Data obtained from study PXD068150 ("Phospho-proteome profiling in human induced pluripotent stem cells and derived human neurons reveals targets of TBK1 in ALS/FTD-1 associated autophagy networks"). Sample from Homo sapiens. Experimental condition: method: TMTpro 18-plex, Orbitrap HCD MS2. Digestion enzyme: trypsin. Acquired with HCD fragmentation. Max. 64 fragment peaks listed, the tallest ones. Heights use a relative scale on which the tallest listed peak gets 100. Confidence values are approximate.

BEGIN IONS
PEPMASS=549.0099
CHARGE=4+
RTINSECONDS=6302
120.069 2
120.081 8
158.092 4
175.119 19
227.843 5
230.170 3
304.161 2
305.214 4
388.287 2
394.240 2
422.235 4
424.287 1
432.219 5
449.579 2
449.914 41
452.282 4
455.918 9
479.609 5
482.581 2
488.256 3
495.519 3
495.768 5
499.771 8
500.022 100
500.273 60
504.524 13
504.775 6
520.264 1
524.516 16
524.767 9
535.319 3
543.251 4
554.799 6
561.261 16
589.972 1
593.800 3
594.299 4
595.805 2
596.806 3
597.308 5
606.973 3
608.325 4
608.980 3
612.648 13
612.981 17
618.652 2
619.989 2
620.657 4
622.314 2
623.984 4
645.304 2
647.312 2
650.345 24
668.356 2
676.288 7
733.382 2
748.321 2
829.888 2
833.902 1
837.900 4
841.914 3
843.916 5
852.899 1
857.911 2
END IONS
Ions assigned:
- y1+, 175.12
- y2+, 304.16
- y3+, 432.22
- y4+, 561.26
- y5+, 676.29
- y6++, 554.80
- y7+++, 422.24
- b1+, 452.28
- b3+, 748.32
- y1-NH3+, 158.09
- y4-H2O+, 543.25
- b2-H3PO4+, 535.32
- b3-H3PO4+, 650.35
- a1+, 424.29
- prec-H3PO4++++, 524.52
- immonium F, 120.08
- intact tag, 305.21
- prec-H3PO4++++ isotope, 524.77
Shortlist:
- [TMTpro]-FT[Phospho]DT[Phospho]RK[TMTpro]DEQER: very high, 99%
Formula: C74[13C]14H145N21[15N]4O35P2 | Calculated monoisotopic mass: 2192.0161 Da | Protein: Elongation factor 2 (EEF2, P13639) | Residues: 56-66 | Observed mass: 2192.010 Da | Residues the ladder does not order: T2-D3